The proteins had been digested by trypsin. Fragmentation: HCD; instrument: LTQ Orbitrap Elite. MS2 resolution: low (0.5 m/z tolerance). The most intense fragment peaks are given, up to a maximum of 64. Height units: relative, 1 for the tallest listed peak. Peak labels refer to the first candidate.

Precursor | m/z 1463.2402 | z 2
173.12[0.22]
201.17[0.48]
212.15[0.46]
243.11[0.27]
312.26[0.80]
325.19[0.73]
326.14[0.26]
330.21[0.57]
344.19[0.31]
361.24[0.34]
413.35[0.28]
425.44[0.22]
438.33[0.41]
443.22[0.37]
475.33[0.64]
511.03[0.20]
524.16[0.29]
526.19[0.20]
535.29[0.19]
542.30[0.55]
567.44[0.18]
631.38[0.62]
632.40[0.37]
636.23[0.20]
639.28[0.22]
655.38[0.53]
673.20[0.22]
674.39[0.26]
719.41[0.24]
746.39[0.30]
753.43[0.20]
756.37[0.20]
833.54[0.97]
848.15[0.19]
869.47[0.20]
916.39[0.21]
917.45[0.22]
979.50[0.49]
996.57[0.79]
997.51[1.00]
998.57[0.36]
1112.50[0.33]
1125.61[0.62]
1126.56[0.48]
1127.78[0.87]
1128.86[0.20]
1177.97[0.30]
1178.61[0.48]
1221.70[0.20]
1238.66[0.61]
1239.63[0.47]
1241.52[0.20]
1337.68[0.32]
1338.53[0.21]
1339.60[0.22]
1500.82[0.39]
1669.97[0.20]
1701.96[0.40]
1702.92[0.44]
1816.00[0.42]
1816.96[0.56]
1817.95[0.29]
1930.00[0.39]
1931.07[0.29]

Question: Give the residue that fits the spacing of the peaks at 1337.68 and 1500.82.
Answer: The separation is 163.14, consistent with tyrosine (Y) at residue mass 163.06.

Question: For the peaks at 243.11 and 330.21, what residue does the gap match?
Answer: A residue mass of 87.03, that of serine (S), matches the observed gap of 87.10.

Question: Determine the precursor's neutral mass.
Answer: Applying (m/z − 1.00728) × 2 yields 2924.466 Da.

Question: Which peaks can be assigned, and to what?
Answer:
mz,ion
361.24,y3
475.33,y4
631.38,y6
746.39,y7
833.54,y8
996.57,y9
1125.61,y10
1238.66,y11
1337.68,y12
1500.82,y13
1701.96,y15
1816.00,y16
1177.97,y21++
243.11,b2
330.21,b3
443.22,b4
673.20,b6
997.51,b9
1930.00,b17
1221.70,y11-NH3
312.26,b3-H2O
655.38,b6-H2O
753.43,b7-NH3
1669.97,b15-H2O
979.50,b9-H2O or y9-NH3
998.57,b9 13C
1126.56,y10 13C
1239.63,y11 13C
1338.53,y12 13C
1702.92,y15 13C
1816.96,y16 13C
1931.07,b17 13C

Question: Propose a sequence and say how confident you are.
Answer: {"ELSLETPNILNSNYVLEYSDGVNTIK": "99%"}